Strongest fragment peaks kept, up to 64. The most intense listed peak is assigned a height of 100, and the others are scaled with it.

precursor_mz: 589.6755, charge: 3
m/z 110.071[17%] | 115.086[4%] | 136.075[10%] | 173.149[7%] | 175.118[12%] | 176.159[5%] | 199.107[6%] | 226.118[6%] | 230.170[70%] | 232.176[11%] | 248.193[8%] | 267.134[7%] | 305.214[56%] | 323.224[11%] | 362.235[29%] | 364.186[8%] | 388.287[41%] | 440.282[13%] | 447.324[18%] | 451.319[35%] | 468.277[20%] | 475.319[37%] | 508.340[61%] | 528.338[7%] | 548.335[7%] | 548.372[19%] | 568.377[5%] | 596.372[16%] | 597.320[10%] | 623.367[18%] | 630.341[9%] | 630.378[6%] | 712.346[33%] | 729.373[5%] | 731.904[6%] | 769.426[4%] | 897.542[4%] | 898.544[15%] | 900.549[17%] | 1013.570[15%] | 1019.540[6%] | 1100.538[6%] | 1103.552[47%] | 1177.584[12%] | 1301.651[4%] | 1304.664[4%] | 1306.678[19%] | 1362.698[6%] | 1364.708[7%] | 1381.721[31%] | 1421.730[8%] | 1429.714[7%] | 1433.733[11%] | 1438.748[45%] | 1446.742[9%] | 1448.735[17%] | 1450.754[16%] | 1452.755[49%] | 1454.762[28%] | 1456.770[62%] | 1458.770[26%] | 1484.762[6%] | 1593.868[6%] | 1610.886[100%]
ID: [TMTpro]-YEDK[TMTpro]DGK[TMTpro], 0.99
Modified residues: a TMTpro tag on the N-terminus, a TMTpro tag on K4 and a TMTpro tag on K7 | Monoisotopic mass: 1766.0032 Da | Precursor error: +0.8 ppm | Matched intensity: 22% | From protein: Aflatoxin B1 aldehyde reductase member 2 (Akr7a2, Q8CG76)
Marked peaks:
ion	m/z
Imm-Y	136.075
whole tag	305.214
a1	440.282
y1	451.319
b1	468.277
y2	508.340
y4^2	528.338
b2	597.320
y3	623.367
b5^2	630.341
b3	712.346

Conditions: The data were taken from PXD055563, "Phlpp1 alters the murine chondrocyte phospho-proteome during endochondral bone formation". Derived from Mus musculus. Cell lysis in SDS/TEAB, S-trap trypsin digestion, TMTpro labelling, basic pH fractionation into 12 concatenated fractions; part analysed as total proteome, rest Fe-NTA phosphopeptide enriched; nanoLC C18 120 min gradient, Orbitrap Eclipse DDA. Conditions of this sample: material: chondrocytes; extract: total protein (unenriched); fraction: 03. Enzyme used for proteolysis: trypsin.